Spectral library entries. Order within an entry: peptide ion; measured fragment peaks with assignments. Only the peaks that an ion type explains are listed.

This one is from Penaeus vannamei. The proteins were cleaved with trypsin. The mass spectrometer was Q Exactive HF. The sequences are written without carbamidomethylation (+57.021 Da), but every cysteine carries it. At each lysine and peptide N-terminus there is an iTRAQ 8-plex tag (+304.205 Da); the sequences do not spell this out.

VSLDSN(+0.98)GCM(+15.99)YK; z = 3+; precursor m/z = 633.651
451.31 100 y1
404.28 67 b1
614.38 57 y2
136.08 49 Imm-Y
719.42 35 b4
491.31 22 b2
133.04 16 Imm-C(cam)
104.05 14 Imm-M
604.39 14 b3
473.30 12 b2-H2O
806.45 10 b5
978.50 10 b7
921.48 8 b6
761.41 8 y3
307.69 6 y2^2
316.15 6 internal-SLD
586.38 6 b3-H2O
376.29 5 a1
960.48 5 b7-H2O
612.32 4 prec-CH4SO^3
1138.54 4 b8
788.45 4 b5-H2O
Certainty: secure

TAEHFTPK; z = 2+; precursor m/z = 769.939
548.36 100 y2
606.33 50 b3
743.40 42 b4
451.31 37 y1
110.07 31 Imm-H
890.46 29 b5
973.50 27 b6-H2O
991.51 24 b6
760.93 24 prec-H2O^2
649.42 21 y3
406.26 20 b1
477.29 19 b2
933.54 16 y5
862.47 13 a5
1133.62 13 y7
796.48 13 y4
578.34 11 a3
449.30 7 a2
372.20 6 b4^2
Certainty: secure